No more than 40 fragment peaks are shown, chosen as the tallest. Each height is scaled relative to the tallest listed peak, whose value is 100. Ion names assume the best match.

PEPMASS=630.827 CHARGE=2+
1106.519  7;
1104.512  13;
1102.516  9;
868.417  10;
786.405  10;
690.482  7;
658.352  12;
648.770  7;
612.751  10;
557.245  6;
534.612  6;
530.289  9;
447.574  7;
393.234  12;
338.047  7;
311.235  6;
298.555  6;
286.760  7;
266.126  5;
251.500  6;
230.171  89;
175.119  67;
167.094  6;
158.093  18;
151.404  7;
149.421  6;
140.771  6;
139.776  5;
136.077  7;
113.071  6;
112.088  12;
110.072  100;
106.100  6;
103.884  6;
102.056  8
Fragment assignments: 110.07 H immonium; 112.09 R-NH3 immonium; 136.08 Y immonium; 158.09 y1-NH3; 175.12 y1; 230.17 cleaved tag; 266.13 internal HQ; 393.23 b1; 530.29 b2; 557.25 internal HQQY; 658.35 b3; 786.41 b4; 868.42 y6
Putative IDs:
1) [TMT6plex]-YHQQYHR (confidence 95%)
Modifications: a TMT 6/10/11-plex tag on the N-terminus | Chemical formula: C54[13C]4H82N17[15N]O14 | Theoretical neutral mass: 1259.6362 Da | Matched intensity: 70% | Cleavages seen: 5 of 6 | Protein: Nebulin-related-anchoring protein (Nrap, Q80XB4) | Observed mass: 1259.639 Da

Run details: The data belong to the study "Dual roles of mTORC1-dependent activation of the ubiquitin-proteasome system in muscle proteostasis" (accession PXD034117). The analysed material came from Mus musculus. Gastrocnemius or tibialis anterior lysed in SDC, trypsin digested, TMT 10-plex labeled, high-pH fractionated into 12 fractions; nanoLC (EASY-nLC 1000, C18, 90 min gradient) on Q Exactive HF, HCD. Recorded for this sample: material: skeletal muscle. The peptides come from proteins digested with trypsin. The measurements were made on Q Exactive HF.